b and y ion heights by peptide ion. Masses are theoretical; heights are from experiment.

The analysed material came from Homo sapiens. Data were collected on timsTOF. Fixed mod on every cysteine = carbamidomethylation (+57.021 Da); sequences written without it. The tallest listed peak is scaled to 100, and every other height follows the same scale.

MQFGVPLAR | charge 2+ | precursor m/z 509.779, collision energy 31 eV
mz 260.106 | intensity 18 | annotation b2
mz 359.240 | intensity 23 | annotation y3
mz 456.293 | intensity 30 | annotation y4
mz 464.196 | intensity 8 | annotation b4
mz 555.361 | intensity 36 | annotation y5
mz 612.383 | intensity 29 | annotation y6
mz 759.451 | intensity 100 | annotation y7
mz 887.510 | intensity 18 | annotation y8

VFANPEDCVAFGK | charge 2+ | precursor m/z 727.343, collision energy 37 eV
mz 247.144 | intensity 54 | annotation b2
mz 318.181 | intensity 44 | annotation b3
mz 351.203 | intensity 26 | annotation y3
mz 422.240 | intensity 34 | annotation y4
mz 432.224 | intensity 67 | annotation b4
mz 521.308 | intensity 62 | annotation y5
mz 529.277 | intensity 15 | annotation b5
mz 658.320 | intensity 26 | annotation b6
mz 681.339 | intensity 17 | annotation y6
mz 773.346 | intensity 51 | annotation b7
mz 796.366 | intensity 22 | annotation y7
mz 925.408 | intensity 37 | annotation y8
mz 933.377 | intensity 38 | annotation b8
mz 1022.461 | intensity 100 | annotation y9
mz 1136.504 | intensity 27 | annotation y10
mz 1207.541 | intensity 26 | annotation y11
mz 1354.610 | intensity 20 | annotation y12

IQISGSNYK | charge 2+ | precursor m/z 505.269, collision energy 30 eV
mz 242.150 | intensity 65 | annotation b2
mz 310.176 | intensity 64 | annotation y2
mz 424.219 | intensity 41 | annotation y3
mz 511.251 | intensity 49 | annotation y4
mz 568.273 | intensity 68 | annotation y5
mz 655.305 | intensity 53 | annotation y6
mz 768.389 | intensity 100 | annotation y7
mz 896.447 | intensity 15 | annotation y8

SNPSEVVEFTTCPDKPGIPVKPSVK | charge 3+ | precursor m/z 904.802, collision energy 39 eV
mz 299.135 | intensity 59 | annotation b3
mz 377.745 | intensity 98 | annotation y7(2+)
mz 386.167 | intensity 42 | annotation b4
mz 430.266 | intensity 49 | annotation y4
mz 515.210 | intensity 44 | annotation b5
mz 614.278 | intensity 34 | annotation b6
mz 713.346 | intensity 59 | annotation b7
mz 754.482 | intensity 39 | annotation y7
mz 761.427 | intensity 41 | annotation y14(2+)
mz 811.950 | intensity 45 | annotation y15(2+)
mz 842.389 | intensity 47 | annotation b8
mz 936.008 | intensity 55 | annotation y17(2+)
mz 1000.530 | intensity 70 | annotation y18(2+)
mz 1021.640 | intensity 44 | annotation y10
mz 1050.064 | intensity 100 | annotation y19(2+)
mz 1099.598 | intensity 65 | annotation y20(2+)
mz 1149.735 | intensity 49 | annotation y11
mz 1164.119 | intensity 68 | annotation y21(2+)
mz 1207.635 | intensity 84 | annotation y22(2+)
mz 1256.162 | intensity 32 | annotation y23(2+)
mz 1351.583 | intensity 34 | annotation b12
mz 1361.815 | intensity 43 | annotation y13

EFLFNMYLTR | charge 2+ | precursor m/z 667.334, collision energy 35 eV
mz 277.118 | intensity 81 | annotation b2
mz 389.251 | intensity 52 | annotation y3
mz 390.202 | intensity 100 | annotation b3
mz 552.314 | intensity 65 | annotation y4
mz 683.354 | intensity 91 | annotation y5
mz 782.354 | intensity 27 | annotation b6
mz 797.397 | intensity 87 | annotation y6
mz 944.466 | intensity 96 | annotation y7
mz 1057.550 | intensity 47 | annotation y8